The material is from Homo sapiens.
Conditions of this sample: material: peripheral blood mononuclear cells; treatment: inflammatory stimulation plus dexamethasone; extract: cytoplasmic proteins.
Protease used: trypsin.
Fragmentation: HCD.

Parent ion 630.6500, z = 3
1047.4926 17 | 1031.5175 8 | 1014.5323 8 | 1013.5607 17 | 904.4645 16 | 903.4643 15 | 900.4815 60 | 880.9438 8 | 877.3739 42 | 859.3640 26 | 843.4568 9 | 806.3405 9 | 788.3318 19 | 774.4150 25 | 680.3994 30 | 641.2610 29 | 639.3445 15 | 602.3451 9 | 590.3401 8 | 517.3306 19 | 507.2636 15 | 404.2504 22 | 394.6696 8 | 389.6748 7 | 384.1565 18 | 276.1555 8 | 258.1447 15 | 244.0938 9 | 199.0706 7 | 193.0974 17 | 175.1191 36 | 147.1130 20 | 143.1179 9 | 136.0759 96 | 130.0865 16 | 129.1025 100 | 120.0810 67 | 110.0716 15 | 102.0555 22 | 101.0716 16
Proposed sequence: ESGDRNFAIGYYLKEK
P(correct): 99%
Formula: C85H128N22O27
Calculated mass: 1888.9319 Da
Share of listed intensity explained: 75%
Bonds covered: 10 of 15
Observed mass: 1888.928 Da
Assignments:
147.1130 → y1
276.1555 → y2
404.2504 → y3
517.3306 → y4
680.3994 → y5
843.4568 → y6
900.4815 → y7
1013.5607 → y8
880.9438 → y15++
806.3405 → b7
877.3739 → b8
1047.4926 → b10
129.1025 → y1-H2O
130.0865 → y1-NH3
258.1447 → y2-H2O
199.0706 → b2-H2O
641.2610 → b6-H2O
788.3318 → b7-H2O
394.6696 → b7-H2O++
859.3640 → b8-H2O
102.0555 → a1
384.1565 → int GYY
120.0810 → immonium F
136.0759 → immonium Y